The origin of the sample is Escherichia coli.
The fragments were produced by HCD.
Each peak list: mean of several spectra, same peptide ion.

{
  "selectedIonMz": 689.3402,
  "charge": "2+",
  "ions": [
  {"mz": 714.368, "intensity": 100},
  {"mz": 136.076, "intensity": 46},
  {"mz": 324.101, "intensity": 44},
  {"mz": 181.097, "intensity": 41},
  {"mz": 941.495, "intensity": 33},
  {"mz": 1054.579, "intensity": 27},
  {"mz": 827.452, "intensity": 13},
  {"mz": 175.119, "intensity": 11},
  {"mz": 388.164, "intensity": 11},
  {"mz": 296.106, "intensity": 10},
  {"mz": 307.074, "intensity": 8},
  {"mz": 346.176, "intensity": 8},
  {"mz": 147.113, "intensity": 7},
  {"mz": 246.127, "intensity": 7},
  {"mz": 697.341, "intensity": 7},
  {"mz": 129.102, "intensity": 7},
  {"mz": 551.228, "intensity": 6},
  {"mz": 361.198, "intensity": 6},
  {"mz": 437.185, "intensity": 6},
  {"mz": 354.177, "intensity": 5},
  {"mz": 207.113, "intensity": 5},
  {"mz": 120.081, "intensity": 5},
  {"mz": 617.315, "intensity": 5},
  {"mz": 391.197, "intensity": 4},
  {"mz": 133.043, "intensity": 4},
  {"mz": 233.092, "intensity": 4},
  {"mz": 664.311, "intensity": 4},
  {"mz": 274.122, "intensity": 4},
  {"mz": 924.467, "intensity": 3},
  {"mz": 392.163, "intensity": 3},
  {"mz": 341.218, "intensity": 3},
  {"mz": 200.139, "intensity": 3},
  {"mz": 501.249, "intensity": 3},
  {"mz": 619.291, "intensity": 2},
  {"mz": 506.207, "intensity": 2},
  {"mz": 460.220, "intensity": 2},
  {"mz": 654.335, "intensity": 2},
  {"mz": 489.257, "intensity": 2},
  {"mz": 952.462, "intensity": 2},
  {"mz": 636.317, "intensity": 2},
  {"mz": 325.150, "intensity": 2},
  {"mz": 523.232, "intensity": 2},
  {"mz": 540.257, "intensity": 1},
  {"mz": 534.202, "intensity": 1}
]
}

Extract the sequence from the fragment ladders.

Precursor at m/z 689.3402 and 2+, hence neutral mass 1376.666 Da.

y ladder from the C-terminus, baseline water + proton = 19.018:
y1 175.119: +156.101 = R
y2 361.198: +186.079 = W
y3 489.257: +128.059 = Q
y(n) 617.315: +128.058 = a gap consistent with Q, or A + G
y(n) 714.368: +97.053 = P
y(n) 827.452: +113.084 = L/I
y(n) 941.495: +114.043 = N
y(n) 1054.579: +113.084 = L/I
Remainder from the last y ion to MH+: 323.09 = an unread stretch

Take a proton (1.007) as the start and read the b series from the N-terminus:
b(n) 324.101: +323.094 = an unread stretch
b(n) 437.185: +113.084 = L/I
b(n) 551.228: +114.043 = N
b(n) 664.311: +113.083 = L/I

Sequence with mass gaps: <323.094>LNLP<128.058>QWR. L = Leu or Ile.

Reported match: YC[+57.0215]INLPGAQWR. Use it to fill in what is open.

323.094 Da is YC[+57.0215], whose residues add up to 323.094.
128.058 Da is GA, whose residues add up to 128.059.
Peptide mass: 1376.666 Da (calculated).

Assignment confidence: 99%
Interpreted peaks:
imm C(cam) 133.04
imm Y 136.08
y_1 175.12
C[+57.0215]I-CO internal 246.13
C[+57.0215]I internal 274.12
a_2 296.11
b_2 324.10
INL internal 341.22
PGAQ internal 354.18
y_2 361.20
C[+57.0215]IN internal 388.16
b_3 437.19
y_3 489.26
C[+57.0215]INL internal 501.25
a_4 523.23
b_4-NH3 534.20
PGAQW internal 540.26
b_4 551.23
y_5 617.32
a_5 636.32
b_5 664.31
y_6-NH3 697.34
y_6 714.37
y_7 827.45
y_8-NH3 924.47
y_8 941.50
y_9 1054.58